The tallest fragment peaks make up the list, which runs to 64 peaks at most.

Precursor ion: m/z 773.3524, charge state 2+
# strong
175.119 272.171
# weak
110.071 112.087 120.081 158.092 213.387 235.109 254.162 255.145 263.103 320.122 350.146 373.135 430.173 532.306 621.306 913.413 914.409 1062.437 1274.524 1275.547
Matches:
  FDGEALYEHPDPR [99%]
Chemical formula: C69H96N18O23 | Calculated monoisotopic mass: 1544.6896 Da | Error: +0.4 ppm | Bonds covered: 7 of 12 | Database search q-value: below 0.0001 | Source protein: 1,4-alpha-glucan branching enzyme GlgB (glgB, A0A147FBZ9) | Protein positions: 343-355 | Order taken from the database: F1-D2, E4-L6, Y7-E8, P10-D11
Annotation: 175.119 = y1 | 272.171 = y2 | 621.306 = y5 | 913.413 = y7 | 263.103 = b2 | 320.122 = b3 | 1062.437 = b9 | 1274.524 = b11 | 158.092 = y1-17 | 254.162 = y2-18 | 255.145 = y2-17 | 235.109 = a2 | 350.146 = internal-HPD | 373.135 = internal-DGEA | 430.173 = internal-YEH | 110.071 = imm(H) | 112.087 = imm(R-17) | 120.081 = imm(F) | 914.409 = y7 M+1

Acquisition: Source species: Microbacterium sp. LEw-1055. Recorded for this sample: strain: Viu22. Proteolysis: trypsin. Spectrometer: Q Exactive HF.